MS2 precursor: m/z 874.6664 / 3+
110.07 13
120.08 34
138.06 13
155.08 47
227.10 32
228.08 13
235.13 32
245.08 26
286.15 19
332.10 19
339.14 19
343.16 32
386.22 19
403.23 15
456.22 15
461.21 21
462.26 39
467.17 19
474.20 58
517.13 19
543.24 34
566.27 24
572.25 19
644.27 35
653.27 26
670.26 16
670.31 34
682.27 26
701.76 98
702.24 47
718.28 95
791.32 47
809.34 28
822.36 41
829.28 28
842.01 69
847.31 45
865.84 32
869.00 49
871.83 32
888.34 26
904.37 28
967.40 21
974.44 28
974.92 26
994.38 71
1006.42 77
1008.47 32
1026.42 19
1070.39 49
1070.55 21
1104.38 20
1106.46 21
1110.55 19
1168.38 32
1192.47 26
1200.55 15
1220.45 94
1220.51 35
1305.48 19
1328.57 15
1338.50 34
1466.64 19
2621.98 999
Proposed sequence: unassigned
Measured neutral mass: 2620.977 Da

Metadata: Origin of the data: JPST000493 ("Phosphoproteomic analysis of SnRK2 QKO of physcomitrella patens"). Experimental condition: organism: Physcomitrella patens. Enzyme: trypsin. Mass spectrometer: TripleTOF 5600.